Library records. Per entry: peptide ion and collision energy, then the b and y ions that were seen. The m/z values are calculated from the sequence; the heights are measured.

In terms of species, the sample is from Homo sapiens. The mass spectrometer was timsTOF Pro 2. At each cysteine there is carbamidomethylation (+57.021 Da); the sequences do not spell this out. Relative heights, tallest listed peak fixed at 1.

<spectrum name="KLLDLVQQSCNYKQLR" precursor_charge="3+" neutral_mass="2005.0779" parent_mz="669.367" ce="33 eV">
<mzs>242.186 288.203 354.214 355.270 411.235 416.262 470.297 491.250 534.766 544.357 583.381 598.796 662.825 682.450 707.420 712.359 731.872 768.901 795.919 810.508 821.463 826.415 882.957 938.567 939.499 981.493 1068.526 1185.630 1196.584 1299.673 1324.643 1423.711</mzs>
<intensities>0.275 0.072 0.080 0.362 0.471 0.522 0.812 1.000 0.362 0.188 0.884 0.159 0.580 0.398 0.420 0.413 0.275 0.449 0.283 0.268 0.319 0.457 0.312 0.210 0.312 0.355 0.333 0.072 0.377 0.312 0.080 0.275</intensities>
<annotation>"b2" "y2" "y5++" "b3" "y6++" "y3" "b4" "y7++" "y8++" "y4" "b5" "y9++" "y10++" "b6" "y5" "y11++" "b12++" "y12++" "b13++" "b7" "y6" "y13++" "y14++" "b8" "y15++" "y7" "y8" "b10" "y9" "b11" "y10" "y11"</annotation>
</spectrum>

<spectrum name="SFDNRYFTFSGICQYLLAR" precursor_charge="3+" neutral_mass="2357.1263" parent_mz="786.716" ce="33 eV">
<mzs>246.156 318.197 350.135 359.240 462.242 465.709 472.324 516.233 518.784 547.295 589.767 590.811 620.279 635.388 661.794 664.345 714.869 718.336 763.446 783.342 788.403 798.351 923.477 930.410 943.912 1000.454 1005.007 1031.458 1036.561 1062.520 1093.582 1178.526 1180.614 1265.559 1322.580 1327.683 1435.664</mzs>
<intensities>0.471 0.347 0.364 0.240 0.843 0.339 0.661 0.091 0.537 0.174 0.611 0.190 0.364 0.711 0.579 0.083 0.207 0.174 1.000 0.364 0.430 0.083 0.901 0.091 0.529 0.198 0.248 0.281 0.099 0.421 0.364 0.083 0.264 0.091 0.868 0.273 0.207</intensities>
<annotation>"y2" "y5++" "b3" "y3" "y7++" "b7++" "y4" "b8++" "y8++" "y9++" "b9++" "y10++" "b5" "y5" "b11++" "y11++" "y12++" "b12++" "y6" "b6" "y13++" "b13++" "y7" "b7" "b15++" "b16++" "y16++" "b8" "y8" "y17++" "y9" "b9" "y10" "b10" "b11" "y11" "b12"</annotation>
</spectrum>

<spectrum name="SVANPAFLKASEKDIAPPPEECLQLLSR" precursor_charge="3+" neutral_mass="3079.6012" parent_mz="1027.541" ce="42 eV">
<mzs>372.188 375.235 500.285 616.378 622.819 671.345 719.872 729.883 755.390 800.430 821.944 869.446 870.470 967.523 1077.049 1086.594 1096.565 1141.096 1197.639 1244.630 1341.683 1343.732 1355.218 1438.736 1509.773 1642.880</mzs>
<intensities>0.379 0.833 0.364 0.151 0.545 1.000 0.894 0.576 0.758 0.151 0.727 0.712 0.364 0.545 0.167 0.333 0.697 0.924 0.970 0.318 0.364 0.651 0.742 0.151 0.576 0.348</intensities>
<annotation>"b4" "y3" "b10++" "y5" "y10++" "y11++" "y12++" "b14++" "y13++" "b8" "b16++" "y15++" "b17++" "b19++" "y19++" "b11" "b21++" "y20++" "y21++" "y10" "y11" "b13" "y24++" "y12" "y13" "b16"</annotation>
</spectrum>

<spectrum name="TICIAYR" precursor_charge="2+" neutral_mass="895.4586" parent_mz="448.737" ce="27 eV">
<mzs>338.182 375.170 409.219 522.303 682.334 795.418</mzs>
<intensities>0.039 0.117 0.113 0.230 1.000 0.039</intensities>
<annotation>"y2" "b3" "y3" "y4" "y5" "y6"</annotation>
</spectrum>

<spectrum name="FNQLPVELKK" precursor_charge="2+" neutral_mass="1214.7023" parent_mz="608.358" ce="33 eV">
<mzs>262.119 275.208 388.292 390.177 503.261 517.334 713.456 826.540</mzs>
<intensities>0.567 0.308 0.217 0.083 0.258 0.225 1.000 0.342</intensities>
<annotation>"b2" "y2" "y3" "b3" "b4" "y4" "y6" "y7"</annotation>
</spectrum>

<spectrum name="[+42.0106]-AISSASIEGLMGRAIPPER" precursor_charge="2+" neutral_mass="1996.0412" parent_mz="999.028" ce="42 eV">
<mzs>401.203 401.214 498.267 611.351 682.388 838.489 1315.667 1386.705 1596.841 1596.853 1693.894</mzs>
<intensities>0.675 0.539 0.179 1.000 0.376 0.573 0.350 0.453 0.214 0.222 0.282</intensities>
<annotation>"b4" "y3" "y4" "y5" "y6" "y7" "b13" "b14" "b16" "y15" "b17"</annotation>
</spectrum>